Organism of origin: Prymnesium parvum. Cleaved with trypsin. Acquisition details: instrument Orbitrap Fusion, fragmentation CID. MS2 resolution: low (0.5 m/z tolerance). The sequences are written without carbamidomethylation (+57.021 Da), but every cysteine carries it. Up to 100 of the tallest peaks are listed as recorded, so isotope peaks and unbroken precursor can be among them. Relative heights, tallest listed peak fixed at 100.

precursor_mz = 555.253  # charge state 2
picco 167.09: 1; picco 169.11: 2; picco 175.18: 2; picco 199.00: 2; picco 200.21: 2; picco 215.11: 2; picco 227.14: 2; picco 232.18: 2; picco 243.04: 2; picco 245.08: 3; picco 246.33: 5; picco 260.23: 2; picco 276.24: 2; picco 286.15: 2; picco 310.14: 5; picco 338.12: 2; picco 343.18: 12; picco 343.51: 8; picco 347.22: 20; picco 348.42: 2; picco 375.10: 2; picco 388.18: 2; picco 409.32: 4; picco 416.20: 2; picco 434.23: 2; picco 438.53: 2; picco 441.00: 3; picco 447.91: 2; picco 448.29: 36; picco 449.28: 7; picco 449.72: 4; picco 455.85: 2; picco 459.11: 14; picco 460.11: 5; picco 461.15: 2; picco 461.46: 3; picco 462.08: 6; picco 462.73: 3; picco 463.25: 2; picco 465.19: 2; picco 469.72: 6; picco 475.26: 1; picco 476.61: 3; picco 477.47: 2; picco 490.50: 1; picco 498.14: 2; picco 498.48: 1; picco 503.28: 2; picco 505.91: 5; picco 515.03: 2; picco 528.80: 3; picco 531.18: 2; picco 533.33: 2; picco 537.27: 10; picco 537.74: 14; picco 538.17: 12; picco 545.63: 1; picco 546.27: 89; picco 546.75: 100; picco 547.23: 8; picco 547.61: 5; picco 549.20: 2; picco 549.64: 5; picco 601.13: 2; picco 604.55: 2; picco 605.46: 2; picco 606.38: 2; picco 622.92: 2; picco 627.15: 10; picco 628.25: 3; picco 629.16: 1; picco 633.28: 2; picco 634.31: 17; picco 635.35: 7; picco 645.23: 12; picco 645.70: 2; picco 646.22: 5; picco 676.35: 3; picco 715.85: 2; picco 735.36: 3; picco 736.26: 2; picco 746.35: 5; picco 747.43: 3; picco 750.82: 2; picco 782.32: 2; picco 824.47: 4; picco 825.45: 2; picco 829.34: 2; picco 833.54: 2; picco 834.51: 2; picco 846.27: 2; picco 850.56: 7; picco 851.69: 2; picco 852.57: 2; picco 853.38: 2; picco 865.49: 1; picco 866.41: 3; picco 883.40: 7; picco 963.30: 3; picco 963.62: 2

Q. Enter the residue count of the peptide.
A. Peptide length = 9 residues.

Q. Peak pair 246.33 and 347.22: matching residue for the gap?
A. That is a gap of 100.89, so it matches threonine (T) (residue mass 101.05).

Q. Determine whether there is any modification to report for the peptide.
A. No, there is none to report.

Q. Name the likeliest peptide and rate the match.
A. QMDTWTTAR [99%]

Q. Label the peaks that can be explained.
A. y1 (175.18) | y2 (246.33) | y3 (347.22) | y4 (448.29) | y4 isotope (449.28) | b4-NH3 (459.11) | b4-NH3 isotope (460.11) | precursor-H2O++ (546.75) | y5 (634.31) | y5 isotope (635.35) | b5-NH3 (645.23) | b6-NH3 (746.35) | b6-NH3 isotope (747.43)